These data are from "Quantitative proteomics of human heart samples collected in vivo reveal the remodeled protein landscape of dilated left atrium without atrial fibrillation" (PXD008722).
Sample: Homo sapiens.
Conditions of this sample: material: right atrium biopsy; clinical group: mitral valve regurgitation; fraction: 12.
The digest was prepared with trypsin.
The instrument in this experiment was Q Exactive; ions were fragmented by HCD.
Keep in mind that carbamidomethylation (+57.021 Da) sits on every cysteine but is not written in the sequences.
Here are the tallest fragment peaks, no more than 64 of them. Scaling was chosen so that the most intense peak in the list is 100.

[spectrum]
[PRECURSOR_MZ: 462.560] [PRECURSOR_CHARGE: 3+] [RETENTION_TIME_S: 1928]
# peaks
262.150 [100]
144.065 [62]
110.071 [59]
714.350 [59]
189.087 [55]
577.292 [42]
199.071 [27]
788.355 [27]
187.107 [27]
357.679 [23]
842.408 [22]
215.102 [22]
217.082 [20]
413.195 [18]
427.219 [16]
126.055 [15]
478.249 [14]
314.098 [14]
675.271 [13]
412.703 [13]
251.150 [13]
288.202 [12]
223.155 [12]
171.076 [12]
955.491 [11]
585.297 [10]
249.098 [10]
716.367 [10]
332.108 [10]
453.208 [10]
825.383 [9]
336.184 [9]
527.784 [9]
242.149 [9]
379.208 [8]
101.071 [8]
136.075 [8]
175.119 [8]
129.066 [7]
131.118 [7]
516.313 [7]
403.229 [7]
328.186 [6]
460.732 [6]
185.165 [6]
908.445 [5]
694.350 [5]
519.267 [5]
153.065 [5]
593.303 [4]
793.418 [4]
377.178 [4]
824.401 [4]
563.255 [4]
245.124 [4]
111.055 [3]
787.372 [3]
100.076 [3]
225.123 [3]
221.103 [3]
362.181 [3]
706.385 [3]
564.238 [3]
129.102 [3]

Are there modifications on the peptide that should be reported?
Modifications to report: none.

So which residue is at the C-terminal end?
R (arginine).

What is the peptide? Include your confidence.
DTDVLQHLSDSR
Confidence in the match: confident

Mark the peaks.
101.07 -> immonium Q; 110.07 -> immonium H; 175.12 -> y1; 187.11 -> internal-DV-CO; 189.09 -> a2; 199.07 -> b2-H2O; 215.10 -> internal-DV; 217.08 -> b2; 223.16 -> internal-HL-CO; 242.15 -> internal-LQ; 245.12 -> y2-NH3; 251.15 -> internal-HL; 262.15 -> y2; 314.10 -> b3-H2O; 328.19 -> internal-DVL; 332.11 -> b3; 357.68 -> y6^2; 377.18 -> y3; 379.21 -> internal-LQH; 412.70 -> y7-H2O^2; 413.20 -> y7-NH3^2; 453.21 -> internal-HLSD; 478.25 -> y8^2; 519.27 -> y9-NH3^2; 527.78 -> y9^2; 577.29 -> y5; 585.30 -> y10^2; 714.35 -> y6; 824.40 -> y7-H2O; 825.38 -> y7-NH3; 842.41 -> y7; 955.49 -> y8

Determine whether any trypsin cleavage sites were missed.
It has none.